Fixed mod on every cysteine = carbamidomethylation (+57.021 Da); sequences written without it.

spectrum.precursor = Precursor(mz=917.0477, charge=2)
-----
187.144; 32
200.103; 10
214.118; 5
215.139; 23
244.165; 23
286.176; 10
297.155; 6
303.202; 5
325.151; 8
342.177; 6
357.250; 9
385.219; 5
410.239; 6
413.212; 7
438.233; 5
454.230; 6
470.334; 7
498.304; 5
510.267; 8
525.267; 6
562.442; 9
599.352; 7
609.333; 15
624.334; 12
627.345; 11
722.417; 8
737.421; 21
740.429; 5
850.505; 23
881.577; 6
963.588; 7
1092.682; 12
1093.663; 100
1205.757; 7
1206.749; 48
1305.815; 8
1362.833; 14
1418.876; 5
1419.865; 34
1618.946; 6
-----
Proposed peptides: {"TIAQGGVLPN[+0.9840]IQAVLLPK": "probable, 95%"}
Theoretical neutral mass: 1832.0771 Da; Precursor error: +2.0 ppm; Explained intensity: 76%; Backbone bonds with an ion: 11 of 17; Neutral mass: 1832.081 Da
Fragment ions: 187.144 = a2, 200.103 = internal AQ, 214.118 = internal GGV, 215.139 = b2, 244.165 = y2, 286.176 = b3, 342.177 = internal QGGV, 357.250 = y3, 454.230 = b5-NH3, 470.334 = y4, 510.267 = b6-H2O, 525.267 = internal PN[+0.9840]IQA, 599.352 = a7, 609.333 = b7-H2O, 624.334 = internal PN[+0.9840]IQAV, 627.345 = b7, 722.417 = b8-H2O, 740.429 = b8, 881.577 = y8, 1093.663 = y10, 1206.749 = y11, 1305.815 = y12, 1362.833 = y13, 1419.865 = y14, 1618.946 = y16

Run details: The sample material stems from Homo sapiens. Conditions of this sample: strain: NB4; material: cells; medium: RPMI-1640; method: label-free nanoLC-MS/MS, Q Exactive, Top10 HCD. Fragmentation by HCD.